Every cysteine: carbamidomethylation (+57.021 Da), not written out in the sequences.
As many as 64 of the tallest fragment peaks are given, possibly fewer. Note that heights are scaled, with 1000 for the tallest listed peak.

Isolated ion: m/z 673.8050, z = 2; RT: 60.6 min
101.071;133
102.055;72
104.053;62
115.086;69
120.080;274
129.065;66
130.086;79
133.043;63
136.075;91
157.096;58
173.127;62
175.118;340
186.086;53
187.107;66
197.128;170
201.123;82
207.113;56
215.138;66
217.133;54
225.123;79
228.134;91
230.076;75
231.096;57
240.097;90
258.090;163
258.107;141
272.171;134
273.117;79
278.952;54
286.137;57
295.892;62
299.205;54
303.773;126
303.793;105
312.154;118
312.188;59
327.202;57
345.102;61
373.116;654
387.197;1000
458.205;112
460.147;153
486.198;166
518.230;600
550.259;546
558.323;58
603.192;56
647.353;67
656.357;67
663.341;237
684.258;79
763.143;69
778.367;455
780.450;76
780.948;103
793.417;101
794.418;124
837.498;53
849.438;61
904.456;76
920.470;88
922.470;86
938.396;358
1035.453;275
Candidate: [Gln->pyro-Glu]-QISPCDLYPDR
Probability: 99%
Modified residues: cyclisation to pyroglutamate on the N-terminus; Molecular formula: C58H87N15O20S; Monoisotopic mass: 1345.5973 Da; Mass error: -1.3 ppm; Backbone bonds with an ion: 8 of 10; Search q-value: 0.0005; Source protein: Mucin-5AC-like (LOC116293413, A0A6P8HLS4); Residues: 1585-1595; Observed mass: 1345.595 Da; Order not shown by the fragments: Q1-I2, P9-D10
Identified fragments:
101.071;133 imm. Q
102.055;72 unknown
104.053;62 unknown
115.086;69 unknown
120.080;274 unknown
129.065;66 unknown
130.086;79 unknown
133.043;63 imm. C(cam)
136.075;91 imm. Y
157.096;58 unknown
173.127;62 IS-CO internal
175.118;340 y1+
186.086;53 unknown
187.107;66 unknown
197.128;170 a2+
201.123;82 IS internal
207.113;56 b2-H2O+
215.138;66 unknown
217.133;54 unknown
225.123;79 b2+
228.134;91 unknown
230.076;75 unknown
231.096;57 unknown
240.097;90 unknown
258.090;163 PC internal
258.107;141 unknown
272.171;134 unknown
273.117;79 y2-NH3+
278.952;54 unknown
286.137;57 unknown
295.892;62 unknown
299.205;54 unknown
303.773;126 unknown
303.793;105 unknown
312.154;118 b3+
312.188;59 unknown
327.202;57 unknown
345.102;61 unknown
373.116;654 PCD internal
387.197;1000 y3+
458.205;112 ISPC internal
460.147;153 SPCD internal
486.198;166 PCDL internal
518.230;600 y8++
550.259;546 y4+
558.323;58 unknown
603.192;56 unknown
647.353;67 unknown
656.357;67 unknown
663.341;237 y5+
684.258;79 b6+
763.143;69 unknown
778.367;455 y6+
780.450;76 unknown
780.948;103 unknown
793.417;101 unknown
794.418;124 unknown
837.498;53 unknown
849.438;61 unknown
904.456;76 unknown
920.470;88 unknown
922.470;86 unknown
938.396;358 y7+
1035.453;275 y8+

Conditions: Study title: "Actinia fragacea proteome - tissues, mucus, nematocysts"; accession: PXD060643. Taxonomy: Actinia fragacea. Experimental condition: extract: SDT buffer protein extract, trypsin digest. Protein cleavage by trypsin. Data were collected with HCD fragmentation on Q Exactive HF.